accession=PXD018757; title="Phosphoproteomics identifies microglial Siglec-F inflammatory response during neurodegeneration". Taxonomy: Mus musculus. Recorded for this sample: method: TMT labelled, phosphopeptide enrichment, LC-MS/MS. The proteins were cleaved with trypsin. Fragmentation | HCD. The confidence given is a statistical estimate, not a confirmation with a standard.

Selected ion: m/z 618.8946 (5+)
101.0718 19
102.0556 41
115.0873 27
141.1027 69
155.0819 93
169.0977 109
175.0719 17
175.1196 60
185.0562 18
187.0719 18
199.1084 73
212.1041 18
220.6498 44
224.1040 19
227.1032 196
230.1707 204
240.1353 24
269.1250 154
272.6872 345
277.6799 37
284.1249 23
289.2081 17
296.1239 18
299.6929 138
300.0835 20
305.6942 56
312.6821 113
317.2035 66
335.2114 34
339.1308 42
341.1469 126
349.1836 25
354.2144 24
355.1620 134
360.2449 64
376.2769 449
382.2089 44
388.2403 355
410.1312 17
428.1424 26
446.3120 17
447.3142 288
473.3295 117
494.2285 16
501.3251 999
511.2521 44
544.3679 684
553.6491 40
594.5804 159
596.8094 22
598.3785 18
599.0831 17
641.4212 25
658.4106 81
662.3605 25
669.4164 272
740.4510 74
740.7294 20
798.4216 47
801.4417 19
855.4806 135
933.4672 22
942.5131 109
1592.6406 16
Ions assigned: {"Imm-Q": 101.0718, "Imm-E": 102.0556, "internal PA-28": 141.1027, "internal PG": 155.0819, "internal PA": 169.0977, "internal AD": 187.0719, "internal PE-28": 199.1084, "internal NP": 212.1041, "internal PE": 227.1032, "tag ion": 230.1707, "internal PAA": 240.1353, "internal PGN": 269.1250, "y3^2+": 272.6872, "internal GPE": 284.1249, "a1": 289.2081, "b1": 317.2035, "internal PEN": 341.1469, "internal PAAD": 355.1620, "a2": 360.2449, "y1": 376.2769, "internal PGNL": 382.2089, "b2": 388.2403, "y2": 447.3142, "a3": 473.3295, "b3": 501.3251, "internal PGNLE": 511.2521, "y3": 544.3679, "b4": 598.3785, "a5": 641.4212, "y4": 658.4106, "b5": 669.4164, "b6": 740.4510, "b7": 855.4806, "b8": 942.5131}
Ranking:
* (tmt)-SALPAADSPGNLEDS(ph)DQDGGPENPAK(tmt) [80%]
* (tmt)-SALPAADS(ph)PGNLEDSDQDGGPENPAK(tmt) [5%]
Protein match: Paraneoplastic antigen-like protein 8A (Pnma8a, Q80VM8); Taxon: Mus musculus; Measured neutral mass: 3089.437 Da